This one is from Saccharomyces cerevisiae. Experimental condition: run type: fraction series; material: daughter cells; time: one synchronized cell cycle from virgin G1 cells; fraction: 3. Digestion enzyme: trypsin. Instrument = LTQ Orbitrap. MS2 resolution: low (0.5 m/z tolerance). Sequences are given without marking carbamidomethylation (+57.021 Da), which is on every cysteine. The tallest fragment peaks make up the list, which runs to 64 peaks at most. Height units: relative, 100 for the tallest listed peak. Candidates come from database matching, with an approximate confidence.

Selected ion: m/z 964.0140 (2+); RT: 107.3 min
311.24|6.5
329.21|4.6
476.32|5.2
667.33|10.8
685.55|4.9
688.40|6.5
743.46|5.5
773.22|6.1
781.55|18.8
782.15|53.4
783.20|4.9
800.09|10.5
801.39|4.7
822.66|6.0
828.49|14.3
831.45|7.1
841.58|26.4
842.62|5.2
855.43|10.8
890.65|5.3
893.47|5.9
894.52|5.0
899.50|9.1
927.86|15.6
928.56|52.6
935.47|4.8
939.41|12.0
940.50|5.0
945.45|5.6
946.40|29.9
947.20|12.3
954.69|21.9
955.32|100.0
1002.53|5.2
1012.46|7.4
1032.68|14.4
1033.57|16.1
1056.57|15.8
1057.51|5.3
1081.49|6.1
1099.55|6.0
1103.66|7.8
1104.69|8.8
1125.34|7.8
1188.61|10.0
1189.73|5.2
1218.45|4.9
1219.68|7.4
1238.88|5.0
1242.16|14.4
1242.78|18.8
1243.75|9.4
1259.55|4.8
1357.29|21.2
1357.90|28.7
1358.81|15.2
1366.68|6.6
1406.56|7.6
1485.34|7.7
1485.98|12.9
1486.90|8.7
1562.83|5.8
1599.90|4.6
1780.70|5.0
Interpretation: EAQIK(+6)DWVENELEALK(+6) (45%)
Neutral mass: 1926.013 Da
Fragment ions: y7 = 822.66, y8 2+ = 476.32, y12 = 1485.98, y12 2+ = 743.46, y13 2+ = 800.09, y15 2+ = 899.50, b3 = 329.21, b14 2+ = 831.45, y9-H2O = 1032.68, y9-NH3 = 1033.57, y11-H2O 2+ = 667.33, y15-H2O 2+ = 890.65, b3-H2O = 311.24, a13 = 1562.83, precursor-H2O 2+ = 955.32, y12 13C = 1486.90